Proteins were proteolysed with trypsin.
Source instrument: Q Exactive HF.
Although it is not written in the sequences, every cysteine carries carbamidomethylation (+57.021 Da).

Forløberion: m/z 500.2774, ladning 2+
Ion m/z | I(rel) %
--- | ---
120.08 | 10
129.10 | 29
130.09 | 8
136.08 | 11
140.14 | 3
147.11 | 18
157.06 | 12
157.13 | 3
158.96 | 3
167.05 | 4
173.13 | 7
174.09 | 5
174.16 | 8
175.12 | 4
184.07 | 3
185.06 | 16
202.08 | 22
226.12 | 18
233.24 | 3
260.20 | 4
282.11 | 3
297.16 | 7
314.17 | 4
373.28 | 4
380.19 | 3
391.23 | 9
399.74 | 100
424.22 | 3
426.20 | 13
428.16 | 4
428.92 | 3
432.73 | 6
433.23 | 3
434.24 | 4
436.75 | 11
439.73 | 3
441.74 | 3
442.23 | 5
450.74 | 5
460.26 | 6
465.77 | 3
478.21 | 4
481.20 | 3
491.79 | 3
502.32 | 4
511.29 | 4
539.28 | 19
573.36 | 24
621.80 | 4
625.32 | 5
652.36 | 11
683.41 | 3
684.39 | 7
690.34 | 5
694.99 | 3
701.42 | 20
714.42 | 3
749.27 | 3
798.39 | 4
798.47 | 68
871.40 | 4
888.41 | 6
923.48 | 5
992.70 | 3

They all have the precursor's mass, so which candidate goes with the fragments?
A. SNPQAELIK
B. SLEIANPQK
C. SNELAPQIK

A (SNPQAELIK). Matching b and y ions: 9 for A, 1 for B and 5 for C.

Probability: 99%
Peak annotations: y1-H2O at 129.10; y1-NH3 at 130.09; y1 at 147.11; a2 at 174.09; b2-H2O at 184.07; b2-NH3 at 185.06; b2 at 202.08; internal-PQ at 226.12; y2 at 260.20; b3-NH3 at 282.11; internal-PQA at 297.16; internal-AEL at 314.17; y3 at 373.28; y7-NH3^2 at 391.23; y7^2 at 399.74; internal-PQAE at 426.20; internal-QAEL at 442.23; b5-NH3 at 481.20; y4 at 502.32; internal-PQAEL at 539.28; y5 at 573.36; internal-PQAELI at 652.36; y6-H2O at 683.41; y6-NH3 at 684.39; y6 at 701.42; y7 at 798.47